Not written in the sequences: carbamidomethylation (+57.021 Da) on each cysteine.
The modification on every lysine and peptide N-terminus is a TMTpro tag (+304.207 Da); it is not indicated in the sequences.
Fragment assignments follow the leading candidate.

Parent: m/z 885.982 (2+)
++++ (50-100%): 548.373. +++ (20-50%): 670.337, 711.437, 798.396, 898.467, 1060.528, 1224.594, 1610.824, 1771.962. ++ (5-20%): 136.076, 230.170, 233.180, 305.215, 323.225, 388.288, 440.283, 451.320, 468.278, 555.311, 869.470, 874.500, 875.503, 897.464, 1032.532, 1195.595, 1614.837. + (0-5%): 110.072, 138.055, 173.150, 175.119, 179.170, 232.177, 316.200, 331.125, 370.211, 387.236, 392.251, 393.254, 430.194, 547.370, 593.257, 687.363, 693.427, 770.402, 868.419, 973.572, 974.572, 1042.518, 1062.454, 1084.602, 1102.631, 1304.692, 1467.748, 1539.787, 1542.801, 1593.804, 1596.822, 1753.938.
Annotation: y1 +K = 451.32; y2 +P = 548.37; y3 +Y = 711.44; y4 +Y = 874.50; y5 +V = 973.57; b1 +Y = 468.28; b2 +S = 555.31; b3 +D = 670.34; b4 +Q = 798.40; b5 +V = 897.46; b6 +Y = 1060.53; y3-H2O = 693.43; y6-NH3 = 1084.60; b6-H2O = 1042.52; a1 = 440.28; a4 = 770.40; a5 = 869.47; a6 = 1032.53; internal-SDQ = 331.13; internal-SDQV = 430.19; imm. Y = 136.08; whole tag = 305.22; y5+i = 974.57
Peptide call: YSDQVYYPK 0.99
Elemental formula: C71[13C]14H125N13[15N]4O23 | Matched intensity: 60% | Backbone bonds with an ion: 8 of 8 | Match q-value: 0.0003 | Precursor neutral mass: 1769.949 Da | Residues whose order the peaks leave open: none

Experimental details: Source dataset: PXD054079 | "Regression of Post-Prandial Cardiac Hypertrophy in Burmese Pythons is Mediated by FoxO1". Sample from Python bivittatus. Sample details: material: heart ventricle tissue; mixed: pooled feeding timepoints (TMT multiplex). Cleavage enzyme: trypsin. Which instrument? Q Exactive HF-X. The software merged each recognised isotope cluster into one peak at charge 1.